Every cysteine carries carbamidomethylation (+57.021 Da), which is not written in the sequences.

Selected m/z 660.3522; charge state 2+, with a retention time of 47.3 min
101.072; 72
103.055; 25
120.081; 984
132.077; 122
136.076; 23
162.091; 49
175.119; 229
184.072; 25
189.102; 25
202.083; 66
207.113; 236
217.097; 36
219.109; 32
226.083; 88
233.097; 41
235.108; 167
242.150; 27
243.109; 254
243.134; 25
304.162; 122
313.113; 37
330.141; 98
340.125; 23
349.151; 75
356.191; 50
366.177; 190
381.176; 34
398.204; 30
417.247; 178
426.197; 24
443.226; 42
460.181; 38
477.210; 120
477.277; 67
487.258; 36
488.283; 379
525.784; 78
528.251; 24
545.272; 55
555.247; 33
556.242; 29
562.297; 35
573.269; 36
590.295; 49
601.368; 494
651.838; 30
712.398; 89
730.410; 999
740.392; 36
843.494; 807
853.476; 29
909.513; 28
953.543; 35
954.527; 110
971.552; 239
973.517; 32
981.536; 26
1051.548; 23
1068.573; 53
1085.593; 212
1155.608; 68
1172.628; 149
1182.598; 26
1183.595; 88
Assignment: FSNQLELALER [very high]
Modifications: none | Molecular formula: C58H94N16O19 | Calculated mass: 1318.6881 Da | Bonds covered: 10 of 10 | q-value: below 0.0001 | Protein: Chaperone protein ClpB (clpB, Q7N788) | Residues: 60-70 | Protein's organism: Photorhabdus laumondii | Precursor neutral mass: 1318.690 Da
Ion assignments: 175.119 [y1+]; 304.162 [y2+]; 417.247 [y3+]; 488.283 [y4+]; 601.368 [y5+]; 730.410 [y6+]; 843.494 [y7+]; 971.552 [y8+]; 1085.593 [y9+]; 1172.628 [y10+]; 235.108 [b2+]; 349.151 [b3+]; 477.210 [b4+]; 590.295 [b5+]; 712.398 [y6-H2O+]; 953.543 [y8-H2O+]; 954.527 [y8-NH3+]; 477.277 [y8-H2O++]; 1068.573 [y9-NH3+]; 1155.608 [y10-NH3+]; 217.097 [b2-H2O+]; 460.181 [b4-NH3+]; 573.269 [b5-NH3+]; 207.113 [a2+]; 562.297 [a5+]; 651.838 [precursor-NH3++]; 184.072 [internal SN-H2O]; 202.083 [internal SN]; 242.150 [internal QL]; 243.109 [internal NQ]; 243.134 [internal LE]; 330.141 [internal SNQ]; 356.191 [internal NQL]; 443.226 [internal SNQL]; 101.072 [imm. Q]; 120.081 [imm. F]

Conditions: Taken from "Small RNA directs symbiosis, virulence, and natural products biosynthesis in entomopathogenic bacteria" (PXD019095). The sample originates from Photorhabdus laumondii. The proteins were cleaved with trypsin. The mass spectrometer was Q Exactive.